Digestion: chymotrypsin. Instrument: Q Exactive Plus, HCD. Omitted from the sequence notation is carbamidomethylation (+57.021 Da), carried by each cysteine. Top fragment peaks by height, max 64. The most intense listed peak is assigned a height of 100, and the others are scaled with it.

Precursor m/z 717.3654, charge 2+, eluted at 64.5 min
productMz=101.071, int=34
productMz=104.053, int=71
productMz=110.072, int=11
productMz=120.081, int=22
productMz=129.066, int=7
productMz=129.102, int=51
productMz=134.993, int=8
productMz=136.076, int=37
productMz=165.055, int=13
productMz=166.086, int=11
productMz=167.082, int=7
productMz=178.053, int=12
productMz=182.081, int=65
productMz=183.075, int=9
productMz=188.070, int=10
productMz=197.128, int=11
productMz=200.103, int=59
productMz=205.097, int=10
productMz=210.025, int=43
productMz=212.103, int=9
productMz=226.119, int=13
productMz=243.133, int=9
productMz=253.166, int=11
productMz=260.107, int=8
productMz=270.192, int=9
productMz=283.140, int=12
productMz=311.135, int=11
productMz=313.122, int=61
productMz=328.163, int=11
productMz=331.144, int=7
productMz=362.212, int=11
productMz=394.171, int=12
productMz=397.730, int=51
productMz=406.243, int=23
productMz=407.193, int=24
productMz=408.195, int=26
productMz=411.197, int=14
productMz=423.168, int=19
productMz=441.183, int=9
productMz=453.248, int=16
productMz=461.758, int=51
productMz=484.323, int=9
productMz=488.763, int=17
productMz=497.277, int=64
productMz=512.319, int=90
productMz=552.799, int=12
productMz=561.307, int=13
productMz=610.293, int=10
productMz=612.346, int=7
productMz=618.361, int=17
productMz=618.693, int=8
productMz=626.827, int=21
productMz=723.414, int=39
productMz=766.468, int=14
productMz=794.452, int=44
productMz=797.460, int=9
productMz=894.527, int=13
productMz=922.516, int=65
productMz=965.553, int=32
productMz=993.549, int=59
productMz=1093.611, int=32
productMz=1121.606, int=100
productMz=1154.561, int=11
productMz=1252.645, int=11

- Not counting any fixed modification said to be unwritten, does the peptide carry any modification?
  No.

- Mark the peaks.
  {"182.081": "y1 +Y", "313.122": "y2 +M", "441.183": "y3 +Q", "270.192": "b2 +LR", "512.319": "b4 +LE", "723.414": "b6 +PN", "362.212": "b6 2+", "794.452": "b7 +A", "397.730": "b7 2+", "922.516": "b8 +Q", "461.758": "b8 2+", "993.549": "b9 +A", "497.277": "b9 2+", "1121.606": "b10 +Q", "561.307": "b10 2+", "1252.645": "b11 +M", "626.827": "b11 2+", "423.168": "y3-H2O", "253.166": "b2-NH3", "453.248": "b8-NH3 2+", "488.763": "b9-NH3 2+", "552.799": "b10-NH3 2+", "484.323": "a4", "965.553": "a9", "1093.611": "a10", "200.103": "internal AQ", "212.103": "internal PN", "243.133": "internal LE", "260.107": "internal QM", "283.140": "internal PNA", "328.163": "internal QAQ", "331.144": "internal AQM", "411.197": "internal PNAQ", "610.293": "internal PNAQAQ", "101.071": "imm. Q", "104.053": "imm. M", "136.076": "imm. Y"}

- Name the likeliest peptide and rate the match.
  {"LRLEPNAQAQMY": "very strong"}

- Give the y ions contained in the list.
  y1, y2 and y3.

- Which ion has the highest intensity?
  You are looking at b10 at m/z 1121.606, which corresponds to the first 10 residues (LRLEPNAQAQ), charge 1+.

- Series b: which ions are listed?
  b2, b4, b6, b7, b8, b9, b10 and b11.

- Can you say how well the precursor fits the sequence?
  The calculated m/z comes out at 717.3639, for an error of +2.1 ppm.